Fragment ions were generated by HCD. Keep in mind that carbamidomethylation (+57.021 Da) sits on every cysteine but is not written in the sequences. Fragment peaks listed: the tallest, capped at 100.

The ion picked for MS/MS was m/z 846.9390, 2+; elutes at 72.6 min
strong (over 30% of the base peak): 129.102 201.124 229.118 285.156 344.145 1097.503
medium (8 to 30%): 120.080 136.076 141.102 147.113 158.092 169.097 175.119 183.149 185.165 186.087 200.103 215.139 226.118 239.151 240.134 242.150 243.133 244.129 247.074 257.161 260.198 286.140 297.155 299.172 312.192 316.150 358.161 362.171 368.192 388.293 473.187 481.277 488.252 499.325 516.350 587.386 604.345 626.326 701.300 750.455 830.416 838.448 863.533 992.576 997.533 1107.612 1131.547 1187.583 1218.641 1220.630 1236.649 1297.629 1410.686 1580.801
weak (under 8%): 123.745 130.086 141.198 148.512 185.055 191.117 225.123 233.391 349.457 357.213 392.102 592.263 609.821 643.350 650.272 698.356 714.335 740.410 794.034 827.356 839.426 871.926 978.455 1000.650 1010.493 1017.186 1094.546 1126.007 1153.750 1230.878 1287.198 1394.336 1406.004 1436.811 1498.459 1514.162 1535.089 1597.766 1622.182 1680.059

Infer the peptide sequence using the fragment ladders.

Since the precursor at m/z 846.9390 has charge 2+, its neutral mass is 1691.863 Da.

The y series goes from the C-terminus, and its starting value is water plus a proton (19.018):
y1 147.113: +128.095 = K
y2 260.198: +113.085 = L/I
y3 388.293: +128.095 = K
y4 516.350: +128.057 = Q
y5 587.386: +71.036 = A
y6 750.455: +163.069 = Y
y7 863.533: +113.078 = L/I
y8 992.576: +129.043 = E
y9 1107.612: +115.036 = D
y10 1236.649: +129.037 = E
From the last y ion to the intact peptide (MH+): 456.22 = a gap (residues unknown)

Stepping through the b ions from the N-terminus, beginning from a proton (1.007):
b2 229.118: +228.111 = a gap that could be D + L/I, or E + V, or M + P
b3 344.145: +115.027 = D
b? 701.300: +357.155 = a gap (residues unknown)

Given the precursor mass, the b ion at 344.145 and the y ion at 1236.649 break bonds that are 113.08 apart: L/I

Reading, N- to C-terminus: <gap 228.111>DLEDELYAQKLK (unresolved stretches are given as masses). Leu and Ile weigh the same, so both are written L.

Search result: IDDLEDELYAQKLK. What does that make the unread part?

228.111 = ID (calculated 228.111)
The whole peptide comes to 1691.862 Da, against 1691.863 measured.

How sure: 99%
Assignments: y1-H2O at 129.10; y1-NH3 at 130.09; immonium Y at 136.08; y1 at 147.11; a2 at 201.12; b2 at 229.12; y2 at 260.20; a3 at 316.15; b3 at 344.15; internal DLE at 358.16; y3 at 388.29; internal DDLE at 473.19; y4-NH3 at 499.33; y4 at 516.35; y5 at 587.39; y10-H2O++ at 609.82; b6 at 701.30; y6 at 750.46; y7 at 863.53; y8 at 992.58; y9 at 1107.61; y10-H2O at 1218.64; y10 at 1236.65